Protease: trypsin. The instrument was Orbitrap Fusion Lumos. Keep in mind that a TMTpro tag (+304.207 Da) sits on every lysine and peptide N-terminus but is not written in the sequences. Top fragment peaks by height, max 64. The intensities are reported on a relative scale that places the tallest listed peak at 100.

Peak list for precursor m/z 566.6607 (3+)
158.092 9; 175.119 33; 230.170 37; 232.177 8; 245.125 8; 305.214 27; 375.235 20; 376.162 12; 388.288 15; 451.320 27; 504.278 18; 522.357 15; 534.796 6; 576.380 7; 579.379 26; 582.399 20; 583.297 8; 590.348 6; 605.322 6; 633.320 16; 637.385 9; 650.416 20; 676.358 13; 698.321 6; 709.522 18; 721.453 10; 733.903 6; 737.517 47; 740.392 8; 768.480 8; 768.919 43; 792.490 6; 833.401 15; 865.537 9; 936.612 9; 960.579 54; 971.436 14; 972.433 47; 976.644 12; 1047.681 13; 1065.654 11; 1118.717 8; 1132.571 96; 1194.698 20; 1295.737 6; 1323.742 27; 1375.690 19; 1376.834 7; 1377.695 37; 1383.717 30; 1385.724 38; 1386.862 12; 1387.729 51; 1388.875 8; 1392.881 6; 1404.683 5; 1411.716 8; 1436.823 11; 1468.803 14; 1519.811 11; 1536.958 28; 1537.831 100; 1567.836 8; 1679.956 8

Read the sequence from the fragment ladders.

From precursor m/z 566.6607 and charge 3+, the neutral mass comes to 1696.960 Da.

y series (read from the C-terminus; start 19.018, water plus a proton):
y1 175.119: +156.101 = R
y3 375.235: +200.116 = perhaps L/I + S, or T + V (order unknown)
y4 504.278: +129.043 = E
y5 633.320: +129.042 = E
y7 833.401: +200.081 = perhaps A + E, or C + P (order unknown)
From the last y ion to the whole peptide (MH+): 864.57 = perhaps K(+304.21) + Q, after taking off the terminal +304.21 (order unknown)

b ions, from the N-terminus, starting at a proton (1.007):
b? 936.612: +935.605 = residues left unassigned
b? 1065.654: +129.042 = E
b? 1194.698: +129.044 = E
b? 1323.742: +129.044 = E
b? 1436.823: +113.081 = L/I
MH+ minus water minus the last b ion: 243.13 = perhaps R + S (order unknown)

Between the cleavages of b 936.612 and y 833.401, by the precursor mass: 71.04 = A
Between the cleavages of b 1436.823 and y 175.119, by the precursor mass: 87.03 = S

Reading, N- to C-terminus: {864.57}AEEELSR (unresolved stretches are given as masses). Each L may be isoleucine.

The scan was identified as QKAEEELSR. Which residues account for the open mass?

864.57 Da is [+304.2071]-QK[+304.2071], whose residues add up to 864.568.
The peptide's calculated mass is 1696.960 Da.

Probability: 0.99
Fragment annotation:
m/z 175.12: y1
m/z 375.24: y3
m/z 504.28: y4
m/z 633.32: y5
m/z 833.40: y7
m/z 936.61: b3
m/z 1065.65: b4
m/z 1194.70: b5
m/z 1323.74: b6
m/z 1436.82: b7
m/z 158.09: y1-NH3
m/z 245.13: y2-NH3
m/z 1295.74: a6
m/z 305.21: intact tag